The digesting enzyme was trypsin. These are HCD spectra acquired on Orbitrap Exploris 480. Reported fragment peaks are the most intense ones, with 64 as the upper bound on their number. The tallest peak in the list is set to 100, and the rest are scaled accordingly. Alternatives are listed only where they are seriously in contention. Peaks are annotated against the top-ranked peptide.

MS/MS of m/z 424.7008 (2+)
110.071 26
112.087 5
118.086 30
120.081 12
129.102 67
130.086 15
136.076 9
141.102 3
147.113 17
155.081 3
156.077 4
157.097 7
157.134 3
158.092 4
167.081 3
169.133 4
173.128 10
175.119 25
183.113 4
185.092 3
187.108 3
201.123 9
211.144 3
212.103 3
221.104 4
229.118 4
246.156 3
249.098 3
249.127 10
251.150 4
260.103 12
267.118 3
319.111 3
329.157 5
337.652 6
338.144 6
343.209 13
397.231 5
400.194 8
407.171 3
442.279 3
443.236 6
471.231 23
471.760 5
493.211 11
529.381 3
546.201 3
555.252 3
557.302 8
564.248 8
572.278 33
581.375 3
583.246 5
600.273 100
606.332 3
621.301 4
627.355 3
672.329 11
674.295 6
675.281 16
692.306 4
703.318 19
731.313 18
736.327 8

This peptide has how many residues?
It has 8 residues.

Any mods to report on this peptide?
Modifications to report: none.

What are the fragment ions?
112.087	R-NH3 immonium
118.086	y1
249.127	y2
329.157	b3
400.194	b4
443.236	a5
471.231	b5
572.278	a6
583.246	b6-NH3
600.273	b6
703.318	a7
731.313	b7

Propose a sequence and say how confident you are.
RGDAAEMV, confident, 99%